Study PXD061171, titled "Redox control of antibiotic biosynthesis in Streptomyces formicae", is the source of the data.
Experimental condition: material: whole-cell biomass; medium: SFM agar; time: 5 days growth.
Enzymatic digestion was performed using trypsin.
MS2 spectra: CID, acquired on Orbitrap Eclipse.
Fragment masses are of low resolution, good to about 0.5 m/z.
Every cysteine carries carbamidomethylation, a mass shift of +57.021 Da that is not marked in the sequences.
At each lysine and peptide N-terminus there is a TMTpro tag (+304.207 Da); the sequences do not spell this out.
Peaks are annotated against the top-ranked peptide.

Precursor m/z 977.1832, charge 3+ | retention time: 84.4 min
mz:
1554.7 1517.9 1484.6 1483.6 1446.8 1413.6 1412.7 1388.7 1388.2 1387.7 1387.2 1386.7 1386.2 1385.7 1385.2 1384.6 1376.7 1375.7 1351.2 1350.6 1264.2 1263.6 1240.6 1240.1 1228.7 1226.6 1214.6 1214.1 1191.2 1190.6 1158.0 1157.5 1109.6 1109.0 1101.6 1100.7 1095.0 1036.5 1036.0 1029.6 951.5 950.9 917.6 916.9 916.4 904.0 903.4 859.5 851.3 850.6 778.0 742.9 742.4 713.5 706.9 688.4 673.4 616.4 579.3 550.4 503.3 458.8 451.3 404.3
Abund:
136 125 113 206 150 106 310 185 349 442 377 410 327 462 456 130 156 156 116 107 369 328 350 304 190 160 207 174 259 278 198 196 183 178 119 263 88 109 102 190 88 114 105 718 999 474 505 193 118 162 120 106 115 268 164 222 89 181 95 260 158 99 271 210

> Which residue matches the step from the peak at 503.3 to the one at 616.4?
They sit 113.1 apart, and that matches leucine or isoleucine (L/I) (residue mass 113.1).

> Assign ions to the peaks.
b1 at 404.3, y1 at 451.3, b2 at 503.3, y2 at 550.4, b3 at 616.4, b4 at 673.4, b11^2+ at 688.4, y9^2+ at 706.9, y3 at 713.5, y10^2+ at 742.4, y11^2+ at 778.0, y4 at 850.6, b6 at 859.5, b7 at 916.4, y14^2+ at 950.9, b8 at 1029.6, y16^2+ at 1036.5, b9 or y17^2+ at 1100.7, b19^2+ at 1109.0, y19^2+ at 1158.0, b20^2+ at 1190.6, y20^2+ at 1214.6, y7 at 1226.6, b10 at 1228.7, b21^2+ at 1240.6, y21^2+ at 1263.6, b11 at 1375.7, b11 M+1 at 1376.7, y9 at 1412.7, y9 M+1 at 1413.6, b12 at 1446.8, y10 at 1483.6, y10 M+1 at 1484.6, b13 at 1517.9, y11 at 1554.7

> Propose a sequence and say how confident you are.
1) VVLGGEGLAQFAAGECTDHYVK	99%

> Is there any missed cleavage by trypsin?
The peptide contains none.

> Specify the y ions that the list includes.
y1, y2, y3, y4, y7, y9, y10, y11, y14, y16, y19, y20 and y21.

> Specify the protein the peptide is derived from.
Iron utilization protein (KY5_1423, A0A291Q3Y7), residues 30 to 51.

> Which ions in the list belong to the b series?
b1, b2, b3, b4, b6, b7, b8, b10, b11, b12, b13, b19, b20 and b21.